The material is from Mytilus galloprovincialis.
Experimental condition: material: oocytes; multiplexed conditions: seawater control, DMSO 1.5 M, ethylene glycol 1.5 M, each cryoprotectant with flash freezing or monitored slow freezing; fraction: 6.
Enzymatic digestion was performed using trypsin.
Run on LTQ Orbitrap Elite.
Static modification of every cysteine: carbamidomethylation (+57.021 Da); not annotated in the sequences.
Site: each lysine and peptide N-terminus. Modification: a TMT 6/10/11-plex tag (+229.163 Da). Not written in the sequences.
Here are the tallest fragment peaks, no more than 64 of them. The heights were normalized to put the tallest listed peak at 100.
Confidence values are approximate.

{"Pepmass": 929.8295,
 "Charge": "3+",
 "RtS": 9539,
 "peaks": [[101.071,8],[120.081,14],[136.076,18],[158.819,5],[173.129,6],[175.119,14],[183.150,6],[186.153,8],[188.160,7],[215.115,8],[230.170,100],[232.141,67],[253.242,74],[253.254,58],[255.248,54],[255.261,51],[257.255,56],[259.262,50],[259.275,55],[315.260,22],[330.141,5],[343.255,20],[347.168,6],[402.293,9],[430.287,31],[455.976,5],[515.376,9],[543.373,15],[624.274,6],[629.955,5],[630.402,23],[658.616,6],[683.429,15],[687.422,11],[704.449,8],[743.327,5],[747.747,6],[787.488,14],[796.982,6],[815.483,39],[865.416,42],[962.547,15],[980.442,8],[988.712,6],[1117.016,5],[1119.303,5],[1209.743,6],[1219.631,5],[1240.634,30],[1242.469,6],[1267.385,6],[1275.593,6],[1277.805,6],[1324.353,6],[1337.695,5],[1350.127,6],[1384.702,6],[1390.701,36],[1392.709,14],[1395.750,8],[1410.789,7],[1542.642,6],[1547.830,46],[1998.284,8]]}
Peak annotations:
* 101.071 = imm Q
* 120.081 = imm F
* 136.076 = imm Y
* 175.119 = y1
* 215.115 = y2-NH3
* 230.170 = tag ion
* 232.141 = y2
* 315.260 = a1
* 330.141 = y3-NH3
* 343.255 = b1
* 347.168 = y3
* 402.293 = a2
* 430.287 = b2
* 515.376 = a3
* 543.373 = b3
* 624.274 = y5
* 630.402 = b4
* 683.429 = int DPIK
* 687.422 = b5
* 787.488 = a6
* 815.483 = b6
* 865.416 = y7
* 962.547 = b7
* 980.442 = y8
* 1240.634 = b9
* 1337.695 = b10
* 1547.830 = y11
Call: LSISGQFYDPIKDLQNYDGR
Chance of being right: 0.99
PTMs: only the fixed ones; Molecular formula: C120[13C]8H197N29[15N]2O38; Calculated mass: 2786.4645 Da; Bond coverage: 15 of 19; Source protein: Fasciclin 1 (MGAL_10B077452, A0A8B6GNV4); Residues: 204-223; Observed mass: 2786.467 Da